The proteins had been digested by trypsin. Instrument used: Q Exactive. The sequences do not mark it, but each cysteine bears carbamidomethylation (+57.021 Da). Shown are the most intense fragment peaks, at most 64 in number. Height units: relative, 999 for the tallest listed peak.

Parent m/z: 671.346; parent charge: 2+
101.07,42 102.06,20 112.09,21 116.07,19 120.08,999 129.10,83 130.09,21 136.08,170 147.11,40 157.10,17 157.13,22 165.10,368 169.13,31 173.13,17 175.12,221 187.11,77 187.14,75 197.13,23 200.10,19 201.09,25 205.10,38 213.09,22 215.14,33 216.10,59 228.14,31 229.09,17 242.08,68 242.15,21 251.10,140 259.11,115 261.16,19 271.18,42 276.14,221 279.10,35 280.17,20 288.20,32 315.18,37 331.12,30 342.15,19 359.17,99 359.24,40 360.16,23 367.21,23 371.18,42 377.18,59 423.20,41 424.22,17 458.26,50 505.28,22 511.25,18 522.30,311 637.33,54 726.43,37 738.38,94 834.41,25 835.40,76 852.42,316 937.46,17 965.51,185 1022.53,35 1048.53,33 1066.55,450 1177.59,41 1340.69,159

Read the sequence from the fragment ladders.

Neutral precursor mass: 1340.677 Da, from m/z 671.346 at charge 2+.

y-ion ladder, read starting at the C-terminus, from H2O plus a proton (19.018):
y1 175.12: +156.10 = R
y2 288.20: +113.08 = L/I
y3 359.24: +71.04 = A
y4 522.30: +163.06 = Y
y5 637.33: +115.03 = D
y6 738.38: +101.05 = T
y7 852.42: +114.04 = N
y8 965.51: +113.09 = L/I
y9 1066.55: +101.04 = T
Last y -> MH+ (whole peptide): 275.13 = perhaps F + Q, or K + M(+15.99) (order unknown)

b ladder as read from the N-terminus, with a proton (1.007) as the base:
b2 276.14: +275.13 = perhaps F + Q, or K + M(+15.99) (order unknown)
b3 377.18: +101.04 = T

So far the sequence reads [275.13]TLNTDYALR, with masses in place of the unread parts. Read L as L or I.

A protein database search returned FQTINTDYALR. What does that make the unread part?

275.13 Da is FQ, whose residues add up to 275.127.
Whole peptide: calculated 1340.672 Da, measured 1340.677.

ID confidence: 99%
Ion assignments:
175.12,y1
288.20,y2
359.24,y3
522.30,y4
637.33,y5
738.38,y6
852.42,y7
965.51,y8
1066.55,y9
276.14,b2
377.18,b3
271.18,y2-NH3
505.28,y4-NH3
834.41,y7-H2O
835.40,y7-NH3
1177.59,y10-NH3
259.11,b2-NH3
359.17,b3-H2O
187.14,int. TI-CO
197.13,int. TI-H2O
215.14,int. TI
216.10,int. NT
228.14,int. IN
251.10,int. DY-CO
279.10,int. DY
331.12,int. NTD
101.07,imm Q
112.09,imm R-NH3
120.08,imm F
136.08,imm Y